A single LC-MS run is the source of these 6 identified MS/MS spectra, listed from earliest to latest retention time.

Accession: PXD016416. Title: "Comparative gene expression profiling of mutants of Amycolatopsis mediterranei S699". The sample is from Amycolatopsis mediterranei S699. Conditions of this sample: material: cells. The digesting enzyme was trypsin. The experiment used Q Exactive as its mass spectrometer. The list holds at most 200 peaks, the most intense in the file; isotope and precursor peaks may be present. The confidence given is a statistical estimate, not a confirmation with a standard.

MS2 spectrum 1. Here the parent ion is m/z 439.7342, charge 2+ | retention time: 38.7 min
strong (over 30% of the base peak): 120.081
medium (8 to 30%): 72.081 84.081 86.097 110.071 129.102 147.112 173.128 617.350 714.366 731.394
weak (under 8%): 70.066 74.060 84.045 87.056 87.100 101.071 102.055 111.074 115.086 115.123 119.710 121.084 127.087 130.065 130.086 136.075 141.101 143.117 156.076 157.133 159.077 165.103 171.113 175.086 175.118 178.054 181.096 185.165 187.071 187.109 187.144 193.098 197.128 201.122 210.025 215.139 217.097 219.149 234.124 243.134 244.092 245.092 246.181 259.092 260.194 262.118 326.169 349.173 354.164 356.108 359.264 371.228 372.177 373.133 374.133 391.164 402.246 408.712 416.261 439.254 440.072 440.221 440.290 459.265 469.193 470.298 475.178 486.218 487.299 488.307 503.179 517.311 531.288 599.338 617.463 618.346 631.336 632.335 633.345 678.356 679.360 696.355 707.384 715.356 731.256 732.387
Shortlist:
1. FNEELVK (near certain, 99%)
Explained peaks:
y1 147.112
y2 246.181
y3 359.264
y4 488.307
y5 617.350
y6 731.394
b2 262.118
b3 391.164
y1-H2O 129.102
y1-NH3 130.086
y4-H2O 470.298
y5-H2O 599.338
y6-NH3 714.366
b2-NH3 245.092
b4-NH3 503.179
a2 234.124
EL-CO internal 215.139
EL internal 243.134
NE internal 244.092
EE internal 259.092
EEL-H2O internal 354.164
EEL internal 372.177
NEE internal 373.133
NEEL internal 486.218
imm. V 72.081
imm. E-H2O 84.045
imm. K-NH3 84.081
imm. L/I 86.097
imm. N 87.056
imm. E 102.055
imm. F 120.081
imm. L/I M+1 87.100
imm. F M+1 121.084
NEE internal M+1 374.133

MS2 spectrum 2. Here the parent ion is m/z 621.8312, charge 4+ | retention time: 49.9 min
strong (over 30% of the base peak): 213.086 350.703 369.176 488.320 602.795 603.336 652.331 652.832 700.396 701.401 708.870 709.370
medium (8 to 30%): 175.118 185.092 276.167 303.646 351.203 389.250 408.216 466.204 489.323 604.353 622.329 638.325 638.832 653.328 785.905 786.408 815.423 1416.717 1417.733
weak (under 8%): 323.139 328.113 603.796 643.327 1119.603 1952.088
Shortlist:
1. AAEGHIFNLGHGVLPGVDPDVLTR (near certain, 99%)
Explained peaks:
y1 175.118
y2 276.167
y3 389.250
y4 488.320
y6 700.396
y6++ 350.703
y7 815.423
y7++ 408.216
b5 466.204
b12++ 602.795
b13++ 652.331
b14++ 708.870
b16++ 785.905
b13-H2O++ 643.327
DP-CO internal 185.092
DP internal 213.086
DPD internal 328.113
PGVD internal 369.176
y6++ M+1 351.203
y4 M+1 489.323
b13++ M+1 652.832
b13++ M+2 653.328
y6 M+1 701.401
b14++ M+1 709.370
b16++ M+1 786.408

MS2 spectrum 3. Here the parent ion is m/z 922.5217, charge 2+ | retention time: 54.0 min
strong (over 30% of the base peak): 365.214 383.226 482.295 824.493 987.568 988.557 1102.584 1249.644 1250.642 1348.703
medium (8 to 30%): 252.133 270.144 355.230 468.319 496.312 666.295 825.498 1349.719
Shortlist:
1. LPATLVFDYPTPVALAR (very likely, 90%)
Explained peaks:
y8 824.493
y9 987.568
y10 1102.584
y11 1249.644
y12 1348.703
b4 383.226
b5 496.312
b4-H2O 365.214
a4 355.230
PAT-H2O internal 252.133
PAT internal 270.144
PATLV internal 482.295
y8 M+1 825.498
y11 M+1 1250.642

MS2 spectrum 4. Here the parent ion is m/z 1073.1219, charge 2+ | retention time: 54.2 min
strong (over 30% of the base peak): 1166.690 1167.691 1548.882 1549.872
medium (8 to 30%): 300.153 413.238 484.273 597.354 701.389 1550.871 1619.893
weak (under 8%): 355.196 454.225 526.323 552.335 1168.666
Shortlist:
1. LADLLAPEGVPVVAVPIAGSTR (very likely, 90%)
Explained peaks:
y7 701.389
y12 1166.690
y16 1548.882
y17 1619.893
b3 300.153
b4 413.238
b5 526.323
b6 597.354
y12 M+1 1167.691

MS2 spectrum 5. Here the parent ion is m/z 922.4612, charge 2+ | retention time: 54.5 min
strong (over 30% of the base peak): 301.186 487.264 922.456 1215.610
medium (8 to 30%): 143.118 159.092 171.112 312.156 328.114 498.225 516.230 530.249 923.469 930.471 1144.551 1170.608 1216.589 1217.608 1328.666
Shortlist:
1. VAEDTIADVDASGLWPGK (very likely, 90%)
Explained peaks:
y3 301.186
y4 487.264
y9 930.471
y11 1144.551
y12 1215.610
y13 1328.666
b2 171.112
b5 516.230
b5-H2O 498.225
a2 143.118
precursor++ 922.456
imm. W 159.092

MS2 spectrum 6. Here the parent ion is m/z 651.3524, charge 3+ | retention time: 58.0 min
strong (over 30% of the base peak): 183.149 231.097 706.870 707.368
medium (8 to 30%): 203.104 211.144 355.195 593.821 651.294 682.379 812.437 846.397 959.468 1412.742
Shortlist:
1. TEVPIPEKVLDAEIENR (very likely, 90%)
Explained peaks:
y7 846.397
y8 959.468
y10++ 593.821
y12 1412.742
y12++ 706.870
b2 231.097
a2 203.104
PI-CO internal 183.149
PI internal 211.144
PEK internal 355.195
PEKVLD internal 682.379
y12++ M+1 707.368